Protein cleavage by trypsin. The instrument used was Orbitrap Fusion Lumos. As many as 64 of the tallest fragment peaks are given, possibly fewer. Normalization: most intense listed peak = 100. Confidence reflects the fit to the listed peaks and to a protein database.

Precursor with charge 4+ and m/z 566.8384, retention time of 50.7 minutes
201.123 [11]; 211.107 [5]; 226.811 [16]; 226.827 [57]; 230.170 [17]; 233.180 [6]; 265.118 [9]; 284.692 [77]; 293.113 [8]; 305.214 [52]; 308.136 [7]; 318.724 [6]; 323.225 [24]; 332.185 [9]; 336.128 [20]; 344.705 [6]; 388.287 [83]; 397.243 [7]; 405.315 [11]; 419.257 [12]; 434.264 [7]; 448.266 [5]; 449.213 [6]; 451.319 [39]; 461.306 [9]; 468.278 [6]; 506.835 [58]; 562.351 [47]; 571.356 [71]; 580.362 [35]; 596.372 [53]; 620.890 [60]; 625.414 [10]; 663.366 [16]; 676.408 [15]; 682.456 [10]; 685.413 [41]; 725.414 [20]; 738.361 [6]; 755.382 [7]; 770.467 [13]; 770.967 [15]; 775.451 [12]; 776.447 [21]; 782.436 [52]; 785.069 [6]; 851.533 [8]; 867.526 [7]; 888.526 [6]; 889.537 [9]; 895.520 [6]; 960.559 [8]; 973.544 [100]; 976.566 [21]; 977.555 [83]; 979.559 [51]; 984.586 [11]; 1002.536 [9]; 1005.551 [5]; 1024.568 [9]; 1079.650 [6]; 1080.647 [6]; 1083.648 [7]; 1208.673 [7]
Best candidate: K(tmtpro)YEGLEVEK(tmtpro)EK(tmtpro)
Confidence: secure
Formula: C84[13C]21H173N17[15N]6O30
Calculated monoisotopic mass: 2263.3245 Da
Mass error: -0.0 ppm
Intensity explained: 42%
Neutral mass: 2263.324 Da
Stretches of unproven order: K1-Y2
Annotated peaks:
305.214	intact tag
405.315	a1+
448.266	b5++
451.319	y1+
506.835	y3++
562.351	y2-H2O+
571.356	y4++
580.362	y2+
596.372	b2+
620.890	y5++
676.408	y6-H2O++
685.413	y6++
725.414	b3+
770.467	y8++
770.967	y8++ isotope
782.436	b4+
867.526	a5+
895.520	b5+
1024.568	b6+